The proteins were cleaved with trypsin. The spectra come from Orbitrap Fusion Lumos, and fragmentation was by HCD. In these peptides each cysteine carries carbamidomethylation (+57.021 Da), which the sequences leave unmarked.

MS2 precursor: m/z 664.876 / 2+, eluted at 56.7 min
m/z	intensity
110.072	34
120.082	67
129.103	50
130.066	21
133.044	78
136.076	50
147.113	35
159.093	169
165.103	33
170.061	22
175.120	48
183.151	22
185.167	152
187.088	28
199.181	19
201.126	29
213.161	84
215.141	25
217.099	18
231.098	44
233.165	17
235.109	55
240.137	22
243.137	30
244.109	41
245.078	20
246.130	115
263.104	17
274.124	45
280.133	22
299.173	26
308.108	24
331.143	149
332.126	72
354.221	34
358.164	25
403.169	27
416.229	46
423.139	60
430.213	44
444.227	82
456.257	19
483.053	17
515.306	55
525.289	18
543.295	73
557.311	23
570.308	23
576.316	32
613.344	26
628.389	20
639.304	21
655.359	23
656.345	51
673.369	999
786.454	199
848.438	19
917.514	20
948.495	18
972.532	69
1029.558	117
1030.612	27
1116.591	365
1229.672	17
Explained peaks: y1 +R (175.12); y6 (576.32); y7 +P (673.37); y8 +I (786.45); y9 +W (972.53); y10 +G (1029.56); y11 +S (1116.59); y12 +L (1229.67); b2 +VL (213.16); b5 +SGW (543.30); y7-H2O (655.36); y7-NH3 (656.35); b5-H2O (525.29); a2 (185.17); a5 (515.31); int LS (201.13); int GW (244.11); int SGW (331.14); int LSGW (444.23); Imm-W (159.09)
ID: VLSGWIPGSGSLR (confidence 99%)
PTMs: none | Chemical formula: C60H97N17O17 | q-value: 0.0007 | Observed mass: 1327.737 Da | Order not shown by the fragments: G8-L12